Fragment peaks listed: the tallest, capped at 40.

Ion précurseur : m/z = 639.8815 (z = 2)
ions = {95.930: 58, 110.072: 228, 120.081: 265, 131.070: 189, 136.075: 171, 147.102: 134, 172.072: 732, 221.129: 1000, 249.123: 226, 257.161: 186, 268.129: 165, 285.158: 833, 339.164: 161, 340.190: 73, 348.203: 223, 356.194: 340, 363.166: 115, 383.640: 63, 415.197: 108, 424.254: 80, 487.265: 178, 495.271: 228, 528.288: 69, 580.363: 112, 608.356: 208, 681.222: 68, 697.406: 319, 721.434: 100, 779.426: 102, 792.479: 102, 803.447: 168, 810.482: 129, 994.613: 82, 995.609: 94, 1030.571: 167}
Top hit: NGLAIIPLHFLA - 99%
PTMs: none; Chemical formula: C62H99N15O14; Monoisotopic mass: 1277.7496 Da; Precursor error: -0.9 ppm; Cleavages seen: 6 of 11; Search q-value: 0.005; Protein: U3 small nucleolar RNA-interacting protein 2, putative (PF3D7_1226700, Q8I5F1); Residues: 625-636; Species: Plasmodium falciparum; Neutral mass: 1277.748 Da
Explained peaks:
mz,ion
110.072,imm(H)
120.081,imm(F)
172.072,b2
257.161,a3
268.129,b3-NH3
285.158,b3
339.164,b4-NH3
348.203,PLH internal
356.194,b4
487.265,y4
495.271,PLHF internal
608.356,PLHFL internal
697.406,y6
810.482,y7
994.613,y9
995.609,y9 isotope

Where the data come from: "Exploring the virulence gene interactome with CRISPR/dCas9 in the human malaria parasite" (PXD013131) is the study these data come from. The sample was obtained from Plasmodium falciparum 3D7. The study identifies proteins associated with var virulence gene regulatory elements in Plasmodium falciparum by targeting a tagged, catalytically inactive Cas9 to var promoters or introns, cross-linking, and immunoprecipitating chromatin for label-free proteomics. A non-targeted dCas9 strain served as background control, with replicate immunoprecipitations per strain. The sample: strain: 3D7. Peptides were generated by digestion with trypsin. Fragment spectra were generated by HCD and measured on Q Exactive HF-X.